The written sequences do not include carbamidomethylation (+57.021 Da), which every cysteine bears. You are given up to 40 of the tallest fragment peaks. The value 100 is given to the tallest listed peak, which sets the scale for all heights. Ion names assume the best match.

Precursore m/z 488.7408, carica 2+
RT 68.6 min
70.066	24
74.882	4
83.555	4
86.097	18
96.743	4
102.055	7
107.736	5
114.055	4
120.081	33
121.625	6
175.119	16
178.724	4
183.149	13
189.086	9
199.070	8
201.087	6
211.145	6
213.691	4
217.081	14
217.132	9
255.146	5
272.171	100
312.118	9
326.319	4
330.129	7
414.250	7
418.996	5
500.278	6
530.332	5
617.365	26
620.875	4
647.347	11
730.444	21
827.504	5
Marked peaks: immonium P at 70.066 | immonium L/I at 86.097 | immonium E at 102.055 | b1 at 114.055 | immonium F at 120.081 | y1 at 175.119 | int SE-CO at 189.086 | int SE-H2O at 199.070 | b2 at 201.087 | int SE at 217.081 | y2-NH3 at 255.146 | y2 at 272.171 | b3-H2O at 312.118 | b3 at 330.129 | y4 at 500.278 | y5 at 647.347
Peptide call: [+42.0106]-ASEFLDPR (confidence 99%)
Modifications: acetylation on the N-terminus
Molecular formula: C43H65N11O15
Mass error: +0.9 ppm
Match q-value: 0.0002
Species: Aspergillus brasiliensis
Measured neutral mass: 975.467 Da
Order taken from the database: L5-D6

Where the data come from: The sample analysed here came from Aspergillus brasiliensis CBS 101740. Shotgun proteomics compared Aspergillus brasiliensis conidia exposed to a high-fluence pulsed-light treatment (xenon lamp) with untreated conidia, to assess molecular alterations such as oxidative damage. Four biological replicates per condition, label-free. Cleavage enzyme: trypsin. MS/MS acquired on Q Exactive HF.